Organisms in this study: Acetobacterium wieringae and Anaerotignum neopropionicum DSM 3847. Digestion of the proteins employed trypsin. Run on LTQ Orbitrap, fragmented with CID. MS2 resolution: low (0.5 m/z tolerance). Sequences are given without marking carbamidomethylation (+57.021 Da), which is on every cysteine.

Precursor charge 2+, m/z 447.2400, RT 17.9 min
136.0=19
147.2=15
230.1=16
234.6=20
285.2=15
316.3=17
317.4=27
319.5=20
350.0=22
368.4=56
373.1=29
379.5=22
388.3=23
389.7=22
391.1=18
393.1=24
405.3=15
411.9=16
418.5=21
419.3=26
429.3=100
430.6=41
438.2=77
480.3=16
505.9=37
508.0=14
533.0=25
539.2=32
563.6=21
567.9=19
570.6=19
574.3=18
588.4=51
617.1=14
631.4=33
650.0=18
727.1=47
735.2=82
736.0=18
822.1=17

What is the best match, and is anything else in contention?
ASFEAAGIK
How sure: firm, 99%
Also possible: n/a

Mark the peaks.
- y1, 147.2
- y3, 317.4
- y7²⁺, 368.4
- y4, 388.3
- y8²⁺, 411.9
- parent-H2O²⁺, 438.2
- y6, 588.4
- y7, 735.2
- y7 M+1, 736.0

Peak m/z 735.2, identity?
At m/z 735.2 the ion is y7, which denotes the last 7 residues (FEAAGIK), charge 1+.